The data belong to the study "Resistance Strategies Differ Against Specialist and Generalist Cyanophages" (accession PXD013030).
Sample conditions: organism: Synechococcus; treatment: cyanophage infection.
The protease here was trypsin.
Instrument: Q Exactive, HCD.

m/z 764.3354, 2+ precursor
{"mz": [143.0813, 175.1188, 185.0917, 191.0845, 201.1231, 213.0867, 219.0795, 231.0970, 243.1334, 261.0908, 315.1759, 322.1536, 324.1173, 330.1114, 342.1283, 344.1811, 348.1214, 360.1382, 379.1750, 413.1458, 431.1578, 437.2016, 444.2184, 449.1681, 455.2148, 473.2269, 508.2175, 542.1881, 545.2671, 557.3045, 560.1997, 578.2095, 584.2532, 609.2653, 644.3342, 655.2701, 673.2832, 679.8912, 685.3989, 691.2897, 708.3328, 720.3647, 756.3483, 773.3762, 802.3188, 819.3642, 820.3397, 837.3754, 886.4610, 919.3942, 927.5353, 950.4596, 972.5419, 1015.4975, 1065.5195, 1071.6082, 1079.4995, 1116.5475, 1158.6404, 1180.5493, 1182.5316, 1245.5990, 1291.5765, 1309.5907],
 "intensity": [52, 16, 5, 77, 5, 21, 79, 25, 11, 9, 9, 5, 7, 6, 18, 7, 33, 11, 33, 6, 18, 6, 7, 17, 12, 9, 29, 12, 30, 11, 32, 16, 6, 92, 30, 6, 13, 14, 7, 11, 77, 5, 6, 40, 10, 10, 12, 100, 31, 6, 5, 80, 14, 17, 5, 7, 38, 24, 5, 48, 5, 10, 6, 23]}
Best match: SMETELEVTEGM(ox)R
Reliability: 99%
Alternatives: n/a
Elemental formula: C60H102N16O26S2 | Calculated mass: 1526.6593 Da | Precursor error: -2.0 ppm | Share of listed intensity explained: 85% | Bonds covered: 11 of 12 | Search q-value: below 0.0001 | Stretches of unproven order: S1-M2
Peak assignments:
- 175.12: y1
- 322.15: y2
- 379.18: y3
- 508.22: y4
- 609.27: y5
- 708.33: y6
- 837.38: y7
- 950.46: y8
- 1079.50: y9
- 1180.55: y10
- 1309.59: y11
- 219.08: b2
- 348.12: b3
- 449.17: b4
- 578.21: b5
- 691.29: b6
- 820.34: b7
- 315.18: y3-CH4SO
- 444.22: y4-CH4SO
- 545.27: y5-CH4SO
- 644.33: y6-CH4SO
- 773.38: y7-CH4SO
- 819.36: y7-H2O
- 886.46: y8-CH4SO
- 1015.50: y9-CH4SO
- 1116.55: y10-CH4SO
- 1245.60: y11-CH4SO
- 1291.58: y11-H2O
- 330.11: b3-H2O
- 431.16: b4-H2O
- 560.20: b5-H2O
- 673.28: b6-H2O
- 191.08: a2
- 201.12: internal-VT
- 213.09: internal-ET-H2O
- 231.10: internal-ET
- 243.13: internal-EL
- 261.09: internal-ME
- 342.13: internal-ETE-H2O
- 344.18: internal-TEL
- 360.14: internal-ETE
- 473.23: internal-ETEL